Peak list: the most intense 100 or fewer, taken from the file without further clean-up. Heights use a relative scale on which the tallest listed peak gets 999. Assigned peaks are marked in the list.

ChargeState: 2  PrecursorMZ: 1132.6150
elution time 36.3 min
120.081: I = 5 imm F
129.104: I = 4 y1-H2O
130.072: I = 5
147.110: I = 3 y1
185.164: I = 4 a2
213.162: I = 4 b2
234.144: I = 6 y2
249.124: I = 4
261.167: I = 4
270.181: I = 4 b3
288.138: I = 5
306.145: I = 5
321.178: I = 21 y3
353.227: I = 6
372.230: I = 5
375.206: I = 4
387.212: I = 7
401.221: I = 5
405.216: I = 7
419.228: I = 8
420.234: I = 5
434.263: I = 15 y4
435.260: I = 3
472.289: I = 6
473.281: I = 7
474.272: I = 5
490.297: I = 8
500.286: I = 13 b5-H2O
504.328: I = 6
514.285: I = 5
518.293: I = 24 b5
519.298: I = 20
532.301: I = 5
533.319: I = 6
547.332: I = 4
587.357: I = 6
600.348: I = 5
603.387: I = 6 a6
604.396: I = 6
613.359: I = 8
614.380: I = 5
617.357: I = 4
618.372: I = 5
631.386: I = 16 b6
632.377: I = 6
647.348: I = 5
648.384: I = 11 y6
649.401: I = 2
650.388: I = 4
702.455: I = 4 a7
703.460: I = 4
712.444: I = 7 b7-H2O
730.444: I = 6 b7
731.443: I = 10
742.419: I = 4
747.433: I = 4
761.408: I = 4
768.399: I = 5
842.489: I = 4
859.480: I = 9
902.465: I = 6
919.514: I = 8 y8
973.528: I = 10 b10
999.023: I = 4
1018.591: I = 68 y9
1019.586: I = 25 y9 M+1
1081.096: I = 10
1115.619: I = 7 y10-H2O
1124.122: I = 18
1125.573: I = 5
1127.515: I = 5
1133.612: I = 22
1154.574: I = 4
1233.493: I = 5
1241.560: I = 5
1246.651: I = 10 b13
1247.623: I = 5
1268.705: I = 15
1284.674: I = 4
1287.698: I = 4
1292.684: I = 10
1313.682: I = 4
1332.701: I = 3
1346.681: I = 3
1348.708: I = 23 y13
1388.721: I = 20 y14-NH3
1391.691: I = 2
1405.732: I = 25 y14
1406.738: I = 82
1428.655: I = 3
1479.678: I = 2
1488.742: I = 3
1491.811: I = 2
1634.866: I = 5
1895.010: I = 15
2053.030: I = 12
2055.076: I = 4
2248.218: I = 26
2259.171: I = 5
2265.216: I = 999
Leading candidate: VLGTFIVEGGGTDVRDTLLSSK (confidence 0.90)
Mods: none
Explained intensity: 18%
Bonds covered: 15 of 21
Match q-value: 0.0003
From protein: mannosyl-glycoprotein endo-beta-N-acetylglucosaminidase (E5676_scaffold529G00270, A0A5A7SX49)
Organism: Cucumis melo

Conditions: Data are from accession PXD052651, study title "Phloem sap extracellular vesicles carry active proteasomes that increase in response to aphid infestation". The sample is from Cucumis melo var. momordica. The proteins had been digested by trypsin. Spectrometer: TripleTOF 5600.